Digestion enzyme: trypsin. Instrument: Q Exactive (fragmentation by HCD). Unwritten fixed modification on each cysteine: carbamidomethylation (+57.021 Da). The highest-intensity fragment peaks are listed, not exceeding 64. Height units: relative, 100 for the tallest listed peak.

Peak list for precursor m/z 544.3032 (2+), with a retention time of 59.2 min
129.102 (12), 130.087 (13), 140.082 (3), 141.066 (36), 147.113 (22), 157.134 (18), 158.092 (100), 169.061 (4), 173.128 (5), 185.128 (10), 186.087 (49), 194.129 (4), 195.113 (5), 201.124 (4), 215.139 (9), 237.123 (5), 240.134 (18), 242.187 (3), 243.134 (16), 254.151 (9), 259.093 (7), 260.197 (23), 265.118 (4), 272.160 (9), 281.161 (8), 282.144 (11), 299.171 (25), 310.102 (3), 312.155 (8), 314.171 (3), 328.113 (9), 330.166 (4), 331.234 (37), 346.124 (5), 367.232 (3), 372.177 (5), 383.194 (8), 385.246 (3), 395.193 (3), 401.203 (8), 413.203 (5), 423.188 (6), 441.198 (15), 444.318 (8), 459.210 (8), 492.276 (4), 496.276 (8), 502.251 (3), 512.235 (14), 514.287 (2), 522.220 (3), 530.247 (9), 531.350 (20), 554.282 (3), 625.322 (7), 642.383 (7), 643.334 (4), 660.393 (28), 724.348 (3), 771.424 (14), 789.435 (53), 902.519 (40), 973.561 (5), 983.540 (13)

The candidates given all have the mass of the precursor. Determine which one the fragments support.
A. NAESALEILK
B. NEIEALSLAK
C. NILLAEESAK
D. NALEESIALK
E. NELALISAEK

Answer D: NALEESIALK.

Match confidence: 99%
Explained peaks: 129.102 [y1-18] | 130.087 [y1-17] | 147.113 [y1] | 157.134 [internal AL-28] | 158.092 [a2] | 169.061 [b2-17] | 173.128 [internal SI-28] | 185.128 [internal AL] | 186.087 [b2] | 201.124 [internal SI] | 215.139 [internal LE-28] | 242.187 [y2-18] | 243.134 [internal LE] | 254.151 [internal SIA-18] | 259.093 [internal EE] | 260.197 [y2] | 272.160 [internal SIA] | 281.161 [b3-18] | 282.144 [b3-17] | 299.171 [b3] | 312.155 [internal ESI-18] | 314.171 [internal ALE] | 328.113 [internal EES-18] | 330.166 [internal ESI] | 331.234 [y3] | 346.124 [internal EES] | 372.177 [internal LEE] | 385.246 [internal SIAL] | 401.203 [internal ESIA] | 444.318 [y4] | 459.210 [internal LEES] | 531.350 [y5] | 642.383 [y6-18] | 660.393 [y6] | 771.424 [y7-18] | 789.435 [y7] | 902.519 [y8] | 973.561 [y9]